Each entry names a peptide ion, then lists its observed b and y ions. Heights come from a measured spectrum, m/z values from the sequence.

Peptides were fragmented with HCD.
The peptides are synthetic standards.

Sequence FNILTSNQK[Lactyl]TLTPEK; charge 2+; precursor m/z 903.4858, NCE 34
147.113|154 y1
262.119|999 b2
276.155|62 y2
373.208|615 y3
375.203|315 b3
474.256|195 y4
688.388|106 y6
888.504|103 y7
1016.562|72 y8
1130.605|51 y9
1217.637|248 y10
1318.685|340 y11
1431.769|203 y12

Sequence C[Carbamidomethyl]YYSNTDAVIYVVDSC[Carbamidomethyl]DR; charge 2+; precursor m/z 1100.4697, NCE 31
175.119|999 y1
290.146|73 y2
324.101|756 b2
487.165|640 b3
537.209|534 y4
563.763|32 y9²⁺
574.197|221 b4
652.236|491 y5
688.240|25 b5
751.304|600 y6
789.287|20 b6
813.875|100 y14²⁺
850.372|575 y7
975.351|41 b8
1013.436|879 y8
1020.454|13 y17²⁺
1074.420|9 b9
1126.520|911 y9
1187.504|76 b10
1225.588|281 y10
1296.625|159 y11
1411.652|135 y12
1512.700|64 y13
1626.743|8 y14
1713.775|202 y15
1876.838|68 y16

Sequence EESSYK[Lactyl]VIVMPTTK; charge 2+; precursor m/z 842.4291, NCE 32
147.113|165 y1
248.160|137 y2
259.092|228 b2
346.124|51 b3
349.208|4 y3
395.231|11 y7²⁺
446.261|999 y4
544.823|9 y9²⁺
554.282|10 b9²⁺
577.301|341 y5
596.220|13 b5
619.802|23 b10²⁺
626.354|58 y10²⁺
668.329|4 b11²⁺
676.370|253 y6
713.387|23 y12²⁺
769.376|14 b13²⁺
789.454|493 y7
796.336|100 b6
888.522|308 y8
895.404|43 b7
1008.488|33 b8
1088.638|249 y9
1238.597|17 b10
1251.702|22 y10
1335.650|7 b11
1338.734|34 y11
1425.766|64 y12

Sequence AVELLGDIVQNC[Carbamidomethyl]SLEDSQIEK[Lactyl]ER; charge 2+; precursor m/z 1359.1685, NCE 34
171.113|617 b2
175.119|299 y1
300.155|999 b3
304.162|201 y2
413.239|755 b4
504.278|467 y3
526.324|312 b5
583.345|82 b6
633.320|446 y4
698.372|499 b7
746.404|268 y5
811.456|163 b8
874.463|125 y6
910.524|58 b9
961.495|769 y7
1076.522|451 y8
1205.564|386 y9
1318.649|178 y10
1405.681|335 y11

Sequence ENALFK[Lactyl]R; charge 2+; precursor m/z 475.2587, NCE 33
175.119|258 y1
244.093|107 b2
315.130|61 b3
318.197|25 y4²⁺
375.235|257 y2
522.303|999 y3
635.388|380 y4
706.425|346 y5
820.468|42 y6

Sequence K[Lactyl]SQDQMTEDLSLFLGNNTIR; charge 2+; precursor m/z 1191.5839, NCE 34
175.119|559 y1
288.155|398 b2
288.203|99 y2
416.214|344 b3
503.294|169 y4
531.241|361 b4
617.337|221 y5
659.299|106 b5
674.358|999 y6
787.442|567 y7
790.340|114 b6
934.510|861 y8
1047.595|474 y9
1134.627|978 y10
1247.711|639 y11
1362.738|542 y12
1491.780|384 y13
1592.828|807 y14
1723.868|404 y15
1966.954|139 y17

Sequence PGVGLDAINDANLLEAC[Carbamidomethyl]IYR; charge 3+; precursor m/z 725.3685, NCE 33
155.081|52 b2
175.119|138 y1
254.150|61 b3
306.152|8 y4²⁺
311.171|36 b4
338.182|123 y2
424.255|105 b5
451.266|73 y3
539.282|159 b6
610.320|180 b7
611.297|155 y4
682.334|519 y5
723.404|212 b8
811.377|999 y6
837.446|72 b9
924.461|675 y7
952.473|245 b10
1023.511|107 b11
1037.545|126 y8
1137.553|347 b12
1151.588|137 y9
1222.625|39 y10
1250.638|95 b13
1337.652|14 y11
1451.695|21 y12

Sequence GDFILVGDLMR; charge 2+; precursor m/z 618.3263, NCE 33
173.056|32 b2
175.119|240 y1
306.159|46 y2
320.124|510 b3
402.226|18 y7²⁺
419.243|298 y3
433.208|180 b4
534.270|63 y4
546.292|44 b5
591.292|656 y5
645.361|11 b6
690.360|803 y6
803.444|999 y7
916.528|152 y8
1063.597|13 y9

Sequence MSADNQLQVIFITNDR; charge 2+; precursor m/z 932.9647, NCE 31
175.119|668 y1
219.080|98 b2
290.117|17 b3
290.146|34 y2
404.189|59 y3
405.144|110 b4
505.237|498 y4
519.187|56 b5
618.321|452 y5
647.245|143 b6
760.329|81 b7
765.389|999 y6
788.410|5 y13²⁺
878.473|534 y7
888.388|40 b8
977.541|439 y8
987.456|20 b9
1100.541|4 b10
1105.600|632 y9
1218.684|395 y10
1247.609|11 b11
1346.743|49 y11
1460.786|35 y12
1575.812|16 y13
1646.850|13 y14
1690.811|26 b15

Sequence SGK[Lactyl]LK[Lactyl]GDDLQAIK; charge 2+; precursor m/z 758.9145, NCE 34
145.061|22 b2
147.113|100 y1
260.197|59 y2
331.234|134 y3
345.177|999 b3
458.261|97 b4
459.293|72 y4
572.377|89 y5
658.377|32 b5
687.404|79 y6
802.430|35 y7
859.452|495 y8
1059.568|400 y9
1172.652|211 y10

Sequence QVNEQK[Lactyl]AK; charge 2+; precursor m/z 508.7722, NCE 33
147.113|243 y1
218.150|31 y2
338.187|25 y5²⁺
342.177|273 b3
395.209|60 y6²⁺
418.266|435 y3
471.220|90 b4
546.325|412 y4
675.367|999 y5

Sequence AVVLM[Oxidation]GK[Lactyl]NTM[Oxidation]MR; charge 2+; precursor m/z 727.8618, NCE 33
171.113|999 b2
175.119|225 y1
270.181|811 b3
306.159|52 y2
383.265|146 b4
453.195|64 y3
463.215|24 y7²⁺
536.733|107 y8²⁺
554.242|123 y4
593.275|131 y9²⁺
642.809|25 y10²⁺
668.285|322 y5
868.402|98 y6
925.423|850 y7
1072.458|396 y8
1185.542|190 y9
1284.611|55 y10

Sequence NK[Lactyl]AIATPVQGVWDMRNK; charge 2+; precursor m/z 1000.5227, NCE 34
147.113|45 y1
315.166|218 b2
386.203|865 b3
499.287|359 b4
570.325|45 b5
715.864|183 y12²⁺
751.383|69 y13²⁺
843.443|13 y15²⁺
1133.552|191 y9
1430.721|999 y12
1501.758|287 y13
1614.842|91 y14
1685.879|32 y15

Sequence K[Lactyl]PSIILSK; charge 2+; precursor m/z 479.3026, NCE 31
147.113|734 y1
234.145|500 y2
298.176|448 b2
347.229|311 y3
379.245|390 y7²⁺
385.208|90 b3
460.313|124 y4
498.292|257 b4
573.397|104 y5
611.376|219 b5
660.429|500 y6
724.460|90 b6
757.482|999 y7
811.492|21 b7